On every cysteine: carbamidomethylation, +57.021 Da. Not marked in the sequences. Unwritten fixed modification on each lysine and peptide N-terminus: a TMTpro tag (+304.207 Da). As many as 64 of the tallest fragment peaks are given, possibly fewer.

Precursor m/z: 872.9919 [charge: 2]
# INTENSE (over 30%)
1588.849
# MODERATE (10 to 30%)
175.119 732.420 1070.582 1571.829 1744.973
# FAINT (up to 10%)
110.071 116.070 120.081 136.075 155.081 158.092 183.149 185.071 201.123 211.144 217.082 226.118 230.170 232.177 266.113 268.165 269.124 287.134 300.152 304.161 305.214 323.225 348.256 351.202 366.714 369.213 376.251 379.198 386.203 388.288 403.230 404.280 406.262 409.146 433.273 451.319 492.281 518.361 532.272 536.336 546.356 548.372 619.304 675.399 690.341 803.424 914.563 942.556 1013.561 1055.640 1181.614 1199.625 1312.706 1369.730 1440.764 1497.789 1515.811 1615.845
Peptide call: AGIEGPLLASEVER
Estimated probability: 0.99
Precursor mass error: +0.1 ppm
Backbone bonds with an ion: 12 of 13
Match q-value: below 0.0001
Protein match: Protein SON (Son, Q9QX47)
Residues: 1775-1788
Precursor neutral mass: 1743.969 Da
Order taken from the database: P6-L7
Peak annotations:
* 158.092 = y1-NH3
* 175.119 = y1
* 268.165 = internal-GPL
* 287.134 = y2-NH3
* 304.161 = y2
* 305.214 = cleaved tag
* 348.256 = a1
* 376.251 = b1
* 386.203 = y3-NH3
* 403.230 = y3
* 433.273 = b2
* 518.361 = a3
* 532.272 = y4
* 546.356 = b3
* 619.304 = y5
* 675.399 = b4
* 690.341 = y6
* 732.420 = b5
* 803.424 = y7
* 914.563 = a7
* 942.556 = b7
* 1013.561 = y9
* 1055.640 = b8
* 1070.582 = y10
* 1181.614 = y11-H2O
* 1199.625 = y11
* 1312.706 = y12
* 1369.730 = y13
* 1744.973 = precursor

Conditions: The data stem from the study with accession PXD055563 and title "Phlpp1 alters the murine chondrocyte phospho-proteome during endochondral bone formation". Sample origin: Mus musculus. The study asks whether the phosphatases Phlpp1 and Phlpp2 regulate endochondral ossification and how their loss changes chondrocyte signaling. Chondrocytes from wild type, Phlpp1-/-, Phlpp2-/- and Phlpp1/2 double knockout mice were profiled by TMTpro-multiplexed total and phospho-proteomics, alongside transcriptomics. Sample conditions: material: chondrocytes; extract: total protein (unenriched); fraction: 09. Peptides were produced with trypsin as the protease. Measurements were performed with Orbitrap Fusion Lumos as the instrument.